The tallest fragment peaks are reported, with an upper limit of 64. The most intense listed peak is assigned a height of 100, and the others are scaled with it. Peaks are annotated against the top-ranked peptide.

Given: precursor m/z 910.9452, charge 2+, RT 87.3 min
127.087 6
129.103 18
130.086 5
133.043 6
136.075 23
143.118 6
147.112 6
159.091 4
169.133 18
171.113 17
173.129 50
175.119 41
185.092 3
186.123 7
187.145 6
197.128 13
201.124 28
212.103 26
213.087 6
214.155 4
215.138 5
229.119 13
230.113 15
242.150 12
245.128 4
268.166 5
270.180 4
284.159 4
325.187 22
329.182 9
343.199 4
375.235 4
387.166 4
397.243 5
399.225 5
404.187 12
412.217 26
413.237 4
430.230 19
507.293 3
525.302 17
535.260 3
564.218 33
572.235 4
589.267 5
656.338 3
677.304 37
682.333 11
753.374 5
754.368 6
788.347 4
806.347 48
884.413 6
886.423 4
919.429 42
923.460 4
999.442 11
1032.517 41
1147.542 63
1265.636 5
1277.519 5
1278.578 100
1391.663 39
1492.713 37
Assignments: 133.043 -> immonium C(cam), 173.129 -> a2, 175.119 -> y1, 187.145 -> internal TL-CO, 197.128 -> internal TL-H2O, 201.124 -> b2, 212.103 -> internal QT-H2O, 214.155 -> internal LQ-CO, 215.138 -> internal TL, 229.119 -> internal DL, 230.113 -> internal QT, 242.150 -> internal LQ, 325.187 -> internal LQT-H2O, 329.182 -> b3, 343.199 -> internal LQT, 387.166 -> y4-NH3, 404.187 -> y4, 412.217 -> b4-H2O, 430.230 -> b4, 525.302 -> b5-H2O, 564.218 -> y5, 656.338 -> b6-H2O, 677.304 -> y6, 806.347 -> y7, 919.429 -> y8, 1032.517 -> y9, 1147.542 -> y10, 1278.578 -> y11, 1391.663 -> y12, 1492.713 -> y13
Candidate: SLQTLMDLLEIC[Carbamidomethyl]GGDR
Confidence: 0.99
Molecular formula: C75H129N21O27S2
Monoisotopic mass: 1819.8808 Da
Intensity explained: 77%
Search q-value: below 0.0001
Protein: Serine/threonine-protein kinase 11-interacting protein (DPMN_056836, A0A9D4CV64)
Protein positions: 141-156
Measured neutral mass: 1819.876 Da
Order not fixed by the main ion series: S1-L2, G13-D15

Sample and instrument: Sample origin: Dreissena polymorpha. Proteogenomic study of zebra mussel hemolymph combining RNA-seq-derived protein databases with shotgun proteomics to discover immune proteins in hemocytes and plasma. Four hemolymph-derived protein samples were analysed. Proteolysis was carried out with trypsin. Acquisition was done on Q Exactive.